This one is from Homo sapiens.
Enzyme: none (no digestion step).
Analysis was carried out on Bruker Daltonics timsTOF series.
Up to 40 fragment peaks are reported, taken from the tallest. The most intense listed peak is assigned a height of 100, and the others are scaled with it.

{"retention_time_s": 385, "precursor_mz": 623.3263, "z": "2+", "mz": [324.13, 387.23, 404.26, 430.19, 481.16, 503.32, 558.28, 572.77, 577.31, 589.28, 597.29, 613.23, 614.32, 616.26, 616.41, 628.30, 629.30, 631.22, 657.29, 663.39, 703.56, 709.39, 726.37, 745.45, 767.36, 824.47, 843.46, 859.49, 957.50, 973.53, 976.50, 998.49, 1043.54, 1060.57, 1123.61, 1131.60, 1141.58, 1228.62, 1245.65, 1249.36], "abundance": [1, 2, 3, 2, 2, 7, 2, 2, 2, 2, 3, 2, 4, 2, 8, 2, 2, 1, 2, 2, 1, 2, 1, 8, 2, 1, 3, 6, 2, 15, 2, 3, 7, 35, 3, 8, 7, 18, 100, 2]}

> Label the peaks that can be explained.
| m/z | ion |
|---|---|
| 1245.65 | parent |
| 1060.57 | y9 |
| 973.53 | y8 |
| 745.45 | y6 |
| 616.41 | y5 |
| 1131.60 | y10 |
| 1043.54 | y9-NH3 |
| 503.32 | y4 |
| 859.49 | y7 |
| 614.32 | parent-H2O 2+ |
| 998.49 | b9 |
| 404.26 | y3 |
| 387.23 | y3-NH3 |
| 613.23 | b6-NH3 |

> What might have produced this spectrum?
NASNNELVRTK, probability 99%

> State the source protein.
Small ribosomal subunit protein eS8 (RPS8, P62241), residues 84 to 94.

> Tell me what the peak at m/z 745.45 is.
m/z 745.45 is assigned as y6, that is, the last 6 residues (ELVRTK), charge 1+.